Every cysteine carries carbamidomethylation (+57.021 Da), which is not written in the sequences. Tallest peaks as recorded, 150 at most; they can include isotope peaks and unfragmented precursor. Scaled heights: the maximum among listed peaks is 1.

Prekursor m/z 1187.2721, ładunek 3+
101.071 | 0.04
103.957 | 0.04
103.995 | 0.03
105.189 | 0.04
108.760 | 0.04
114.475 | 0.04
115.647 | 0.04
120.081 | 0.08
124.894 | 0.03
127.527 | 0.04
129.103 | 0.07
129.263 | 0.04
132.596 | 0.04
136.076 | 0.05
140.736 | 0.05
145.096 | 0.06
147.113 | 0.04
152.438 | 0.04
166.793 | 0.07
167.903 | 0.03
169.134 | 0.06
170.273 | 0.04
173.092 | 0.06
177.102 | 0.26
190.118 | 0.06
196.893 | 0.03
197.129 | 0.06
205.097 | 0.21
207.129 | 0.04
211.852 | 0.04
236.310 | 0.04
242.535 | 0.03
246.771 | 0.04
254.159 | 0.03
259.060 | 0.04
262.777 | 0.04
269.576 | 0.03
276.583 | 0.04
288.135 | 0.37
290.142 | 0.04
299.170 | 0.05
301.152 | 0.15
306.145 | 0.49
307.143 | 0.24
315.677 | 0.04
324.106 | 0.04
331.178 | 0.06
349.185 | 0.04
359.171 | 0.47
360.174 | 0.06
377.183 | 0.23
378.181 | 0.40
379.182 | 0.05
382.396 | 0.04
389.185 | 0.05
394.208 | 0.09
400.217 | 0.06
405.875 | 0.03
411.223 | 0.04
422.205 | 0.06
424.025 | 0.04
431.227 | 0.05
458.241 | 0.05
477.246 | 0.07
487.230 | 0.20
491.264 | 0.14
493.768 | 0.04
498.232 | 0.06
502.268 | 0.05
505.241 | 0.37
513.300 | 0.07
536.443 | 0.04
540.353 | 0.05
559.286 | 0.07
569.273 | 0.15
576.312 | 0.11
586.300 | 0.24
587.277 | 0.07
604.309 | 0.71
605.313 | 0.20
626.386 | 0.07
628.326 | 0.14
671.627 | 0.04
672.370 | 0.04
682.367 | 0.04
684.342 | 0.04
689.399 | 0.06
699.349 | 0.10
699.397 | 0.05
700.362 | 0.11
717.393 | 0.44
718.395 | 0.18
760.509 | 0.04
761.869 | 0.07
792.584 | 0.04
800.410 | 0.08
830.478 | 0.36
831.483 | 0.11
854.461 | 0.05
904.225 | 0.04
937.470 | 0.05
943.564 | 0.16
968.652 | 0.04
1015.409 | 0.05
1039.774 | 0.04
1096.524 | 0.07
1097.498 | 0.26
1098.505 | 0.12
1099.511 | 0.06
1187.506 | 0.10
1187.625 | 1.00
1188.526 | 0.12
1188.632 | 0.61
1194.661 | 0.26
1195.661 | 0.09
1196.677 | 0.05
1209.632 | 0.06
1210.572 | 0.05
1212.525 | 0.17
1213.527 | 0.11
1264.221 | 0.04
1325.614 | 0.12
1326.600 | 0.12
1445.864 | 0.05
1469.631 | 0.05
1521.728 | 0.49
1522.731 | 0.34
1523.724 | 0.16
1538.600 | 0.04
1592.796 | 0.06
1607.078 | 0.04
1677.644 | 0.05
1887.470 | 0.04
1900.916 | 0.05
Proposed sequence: GFTAQVIILNHPGQISAGYAPVLDCHTAHIACK (0.99)
Chemical formula: C158H247N45O45S2
Monoisotopic mass: 3558.7864 Da
Precursor error: +2.3 ppm
Bond coverage: 20 of 32
From protein: Elongation factor 1-alpha 1 (EEF1A1, P68104)
Location: 339-371
Neutral mass: 3558.794 Da
Residues whose order the peaks leave open: G1-F2, N10-H11, P12-A20, P21-V22, T27-A28
Interpreted peaks:
ion	m/z
b6	604.31
b3	306.15
y13	1521.73
b4-H2O	359.17
b7	717.39
y3	378.18
b5	505.24
b3-H2O	288.14
b8	830.48
y13 13C	1522.73
b11	1194.66
a2	177.10
y9	1097.50
b6-H2O	586.30
y2	307.14
b4	377.18
b2	205.10
b6 13C	605.31
b5-H2O	487.23
b7 13C	718.40
y10	1212.53
b9	943.56
y13 13C2	1523.72
internal-TAQ	301.15
y5	628.33
y4	491.26
y9 13C	1098.51
y11	1325.61
b7-NH3	700.36
a6	576.31
b8 13C	831.48
y10 13C	1213.53
b11 13C	1195.66
imm. F	120.08
y7	800.41
a5	477.25
b6-NH3	587.28
y1-H2O	129.10
y9 13C2	1099.51
internal-TA	173.09
a7	689.40
b4-H2O 13C	360.17
internal-TAQV	400.22
internal-PV-CO	169.13
internal-TA-CO	145.10
internal-PV	197.13
internal-GYAP	389.19
y8	937.47
internal-AQV	299.17
imm. Y	136.08
internal-YAPV	431.23
y3 13C	379.18
y1	147.11
a4	349.19
imm. Q	101.07

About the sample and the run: The sample was obtained from Homo sapiens. Sample conditions: clinical group: histologically normal; time: adult; material: CD8+ T cells; extract: basic reversed-phase peptide fractionation; method: basic reversed-phase fractionation, LTQ Orbitrap Velos; fraction: 24. Frag. method: HCD.